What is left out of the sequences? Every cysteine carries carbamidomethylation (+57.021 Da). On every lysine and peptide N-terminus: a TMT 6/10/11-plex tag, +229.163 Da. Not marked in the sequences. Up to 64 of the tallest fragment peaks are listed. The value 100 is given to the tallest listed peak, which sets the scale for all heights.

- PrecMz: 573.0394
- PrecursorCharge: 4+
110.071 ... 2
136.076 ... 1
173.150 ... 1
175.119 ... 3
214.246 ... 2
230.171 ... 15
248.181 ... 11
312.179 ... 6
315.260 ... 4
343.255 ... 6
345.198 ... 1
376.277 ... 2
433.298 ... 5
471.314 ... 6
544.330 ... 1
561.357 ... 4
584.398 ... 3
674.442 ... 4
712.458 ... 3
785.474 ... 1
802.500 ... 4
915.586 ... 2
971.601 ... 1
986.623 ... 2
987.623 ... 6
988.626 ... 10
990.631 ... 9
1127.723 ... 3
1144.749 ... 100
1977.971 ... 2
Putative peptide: LSNWEPKDDAM(+15.99)SEHR - 90%
Formula: C92[13C]8H155N25[15N]2O32S
What each peak is:
m/z 110.07: imm. H
m/z 175.12: y1
m/z 230.17: tag ion
m/z 312.18: y2
m/z 315.26: a1
m/z 343.26: b1
m/z 544.33: b3
m/z 1977.97: b13

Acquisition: Organism: Homo sapiens. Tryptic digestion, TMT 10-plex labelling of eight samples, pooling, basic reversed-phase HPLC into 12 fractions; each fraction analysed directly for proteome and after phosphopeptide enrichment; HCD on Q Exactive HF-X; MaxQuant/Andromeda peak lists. Experimental condition: strain: iPSC line with NKX2-1 GFP and SFTPC tdTomato reporters; material: iPSC-derived alveolar epithelial type 2 cells; genotype: doxycycline-inducible KRAS G12D in AAVS1; extract: whole proteome; tmt mix: doxycycline vs vehicle. The digest was prepared with trypsin. Mass spectrometer: Q Exactive HF-X. Note that fragments of known charge are reported as if singly charged.